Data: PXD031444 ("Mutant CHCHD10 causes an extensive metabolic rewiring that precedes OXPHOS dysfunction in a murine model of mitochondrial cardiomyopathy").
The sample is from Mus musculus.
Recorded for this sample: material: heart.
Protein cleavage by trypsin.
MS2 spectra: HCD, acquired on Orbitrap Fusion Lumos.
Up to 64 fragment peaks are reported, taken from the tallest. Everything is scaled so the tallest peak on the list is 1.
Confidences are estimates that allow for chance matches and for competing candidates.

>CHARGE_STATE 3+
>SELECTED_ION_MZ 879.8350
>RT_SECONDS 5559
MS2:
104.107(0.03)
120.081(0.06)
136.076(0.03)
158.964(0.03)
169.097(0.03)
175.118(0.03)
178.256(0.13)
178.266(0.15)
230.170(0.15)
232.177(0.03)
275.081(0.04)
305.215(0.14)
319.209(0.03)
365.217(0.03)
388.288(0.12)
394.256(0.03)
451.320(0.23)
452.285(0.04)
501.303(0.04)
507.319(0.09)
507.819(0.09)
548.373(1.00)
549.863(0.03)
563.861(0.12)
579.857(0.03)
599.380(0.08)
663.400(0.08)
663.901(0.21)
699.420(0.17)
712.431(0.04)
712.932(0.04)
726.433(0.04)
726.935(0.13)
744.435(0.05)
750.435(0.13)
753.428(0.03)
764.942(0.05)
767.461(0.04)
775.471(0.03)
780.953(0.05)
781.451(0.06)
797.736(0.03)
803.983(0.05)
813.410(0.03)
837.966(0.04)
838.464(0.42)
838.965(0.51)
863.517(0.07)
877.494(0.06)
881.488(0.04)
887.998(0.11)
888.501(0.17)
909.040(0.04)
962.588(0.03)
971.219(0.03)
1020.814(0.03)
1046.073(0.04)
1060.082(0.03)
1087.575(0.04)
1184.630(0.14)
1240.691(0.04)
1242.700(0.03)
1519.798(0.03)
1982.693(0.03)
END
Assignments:
451.320,y1
548.373,y2
663.400,y3
750.435,y4
863.517,y5
962.588,y6
452.285,b1
507.319,b3^2
563.861,b4^2
599.380,b5^2
663.901,b6^2
699.420,b7^2
780.953,b8^2
838.464,b9^2
887.998,b10^2
120.081,imm. F
136.076,imm. Y
305.215,tag ion
507.819,b3^2 13C
781.451,b8^2 13C
838.965,b9^2 13C
888.501,b10^2 13C
Assignment: (tmtpro)-FK(tmtpro)EIAEAYDVLSDPK(tmtpro) (near certain, 99%)
Mods: a TMTpro tag on the N-terminus, a TMTpro tag on K2 and a TMTpro tag on K15
Elemental formula: C103[13C]21H196N20[15N]6O35
Mass error: -1.9 ppm
Matched intensity: 65%
Bond coverage: 13 of 14
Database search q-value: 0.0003
Organism: Mus musculus